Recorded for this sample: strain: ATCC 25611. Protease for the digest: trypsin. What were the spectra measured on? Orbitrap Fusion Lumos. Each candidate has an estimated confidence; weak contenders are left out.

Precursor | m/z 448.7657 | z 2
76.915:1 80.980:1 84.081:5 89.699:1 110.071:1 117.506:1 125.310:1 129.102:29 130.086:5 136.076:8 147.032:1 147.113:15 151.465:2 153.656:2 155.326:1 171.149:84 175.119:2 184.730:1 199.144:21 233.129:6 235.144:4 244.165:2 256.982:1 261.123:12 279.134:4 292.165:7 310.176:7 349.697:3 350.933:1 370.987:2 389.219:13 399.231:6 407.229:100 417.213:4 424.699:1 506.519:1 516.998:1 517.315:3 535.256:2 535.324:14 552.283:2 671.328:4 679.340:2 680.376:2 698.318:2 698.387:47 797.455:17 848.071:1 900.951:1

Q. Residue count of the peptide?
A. Residues: 7.

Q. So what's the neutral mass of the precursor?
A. First m/z − 1.00728, then × 2: 895.517 Da.

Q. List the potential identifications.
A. VVYKPYK (almost certain, 99%)

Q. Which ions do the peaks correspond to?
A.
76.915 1 ?
80.980 1 ?
84.081 5 K-NH3 immonium
89.699 1 ?
110.071 1 ?
117.506 1 ?
125.310 1 ?
129.102 29 y1-H2O
130.086 5 y1-NH3
136.076 8 Y immonium
147.032 1 ?
147.113 15 y1
151.465 2 ?
153.656 2 ?
155.326 1 ?
171.149 84 a2
175.119 2 ?
184.730 1 ?
199.144 21 b2
233.129 6 internal PY-CO
235.144 4 ?
244.165 2 ?
256.982 1 ?
261.123 12 internal PY
279.134 4 ?
292.165 7 y2-H2O
310.176 7 y2
349.697 3 y5^2+
350.933 1 ?
370.987 2 ?
389.219 13 y3-H2O
399.231 6 y6^2+
407.229 100 y3
417.213 4 ?
424.699 1 ?
506.519 1 ?
516.998 1 ?
517.315 3 y4-H2O
535.256 2 ?
535.324 14 y4
552.283 2 internal YKPY
671.328 4 ?
679.340 2 ?
680.376 2 ?
698.318 2 ?
698.387 47 y5
797.455 17 y6
848.071 1 ?
900.951 1 ?

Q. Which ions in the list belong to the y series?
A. y1, y2, y3, y4, y5 and y6.

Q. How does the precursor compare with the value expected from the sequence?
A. Computed m/z 448.7656, giving +0.1 ppm error.

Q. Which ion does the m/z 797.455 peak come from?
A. m/z 797.455 = y6; the last 6 residues (VYKPYK), charge 1+.

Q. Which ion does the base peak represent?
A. Peak at m/z 407.229, assigned y3: the last 3 residues (PYK), charge 1+.